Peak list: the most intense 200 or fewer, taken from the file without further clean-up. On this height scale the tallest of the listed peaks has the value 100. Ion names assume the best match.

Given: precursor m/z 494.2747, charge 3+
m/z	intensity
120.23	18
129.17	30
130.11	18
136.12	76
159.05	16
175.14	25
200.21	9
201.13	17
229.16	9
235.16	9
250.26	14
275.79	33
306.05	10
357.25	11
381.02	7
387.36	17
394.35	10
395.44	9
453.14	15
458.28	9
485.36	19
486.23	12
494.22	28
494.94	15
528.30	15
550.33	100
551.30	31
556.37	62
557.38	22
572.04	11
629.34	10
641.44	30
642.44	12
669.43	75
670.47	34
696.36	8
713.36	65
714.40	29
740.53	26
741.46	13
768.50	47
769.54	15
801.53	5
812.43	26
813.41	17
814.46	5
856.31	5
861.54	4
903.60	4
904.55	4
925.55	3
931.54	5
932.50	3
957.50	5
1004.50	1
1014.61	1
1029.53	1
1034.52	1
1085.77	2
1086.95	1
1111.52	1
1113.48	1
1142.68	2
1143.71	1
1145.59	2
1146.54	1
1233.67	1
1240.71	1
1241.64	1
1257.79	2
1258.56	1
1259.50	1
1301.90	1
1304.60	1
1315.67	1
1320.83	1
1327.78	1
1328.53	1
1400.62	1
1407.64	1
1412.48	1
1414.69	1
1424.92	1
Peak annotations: 175.14 is y1 +R, 306.05 is y2 +M, 453.14 is y3 +F, 550.33 is y4 +P, 275.79 is y4++, 713.36 is y5 +Y, 357.25 is y5++, 812.43 is y6 +V, 925.55 is y7 +L, 485.36 is b5, 556.37 is b6 +A, 669.43 is b7 +L, 768.50 is b8 +V, 931.54 is b9 +Y, 696.36 is y5-NH3, 129.17 is a1, 903.60 is a9, 120.23 is imm. F, 136.12 is imm. Y, 551.30 is y4 isotope, 557.38 is b6 isotope, 670.47 is b7 isotope, 714.40 is y5 isotope, 769.54 is b8 isotope, 813.41 is y6 isotope, 932.50 is b9 isotope
First choice: RGISAALVYPFMR
Certainty: 99%
Modified residues: none
Formula: C68H109N19O16S
Calculated monoisotopic mass: 1479.8020 Da
Explained intensity: 68%
Observed mass: 1479.802 Da

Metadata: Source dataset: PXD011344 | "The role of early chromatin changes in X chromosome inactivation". Source organism: Mus musculus. Protein digestion was performed with trypsin. Instrument and fragmentation method: Orbitrap Fusion, HCD. Fragments were measured at unit resolution, so match them within 0.5 m/z.